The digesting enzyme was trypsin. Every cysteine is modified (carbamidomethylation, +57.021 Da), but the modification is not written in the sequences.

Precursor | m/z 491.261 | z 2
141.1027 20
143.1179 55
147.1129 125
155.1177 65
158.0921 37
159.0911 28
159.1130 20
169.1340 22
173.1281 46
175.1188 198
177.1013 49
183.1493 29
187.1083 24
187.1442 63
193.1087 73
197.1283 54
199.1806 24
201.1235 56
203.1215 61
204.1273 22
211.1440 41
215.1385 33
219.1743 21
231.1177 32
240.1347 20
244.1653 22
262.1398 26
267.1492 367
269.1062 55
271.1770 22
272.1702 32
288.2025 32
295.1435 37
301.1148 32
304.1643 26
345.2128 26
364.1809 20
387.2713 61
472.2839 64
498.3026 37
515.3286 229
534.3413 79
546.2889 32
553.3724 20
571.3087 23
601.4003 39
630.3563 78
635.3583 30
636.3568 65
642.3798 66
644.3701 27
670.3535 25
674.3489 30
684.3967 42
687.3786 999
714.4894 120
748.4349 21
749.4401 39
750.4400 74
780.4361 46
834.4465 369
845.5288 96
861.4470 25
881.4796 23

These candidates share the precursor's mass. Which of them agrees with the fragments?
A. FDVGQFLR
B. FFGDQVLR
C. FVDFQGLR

Pick B, FFGDQVLR.

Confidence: near certain, 99%
Interpreted peaks:
158.0921 → y1-17
175.1188 → y1
267.1492 → a2
271.1770 → y2-17
288.2025 → y2
295.1435 → b2
301.1148 → internal-GDQ
387.2713 → y3
498.3026 → y4-17
515.3286 → y4
630.3563 → y5
670.3535 → y6-17
687.3786 → y6
834.4465 → y7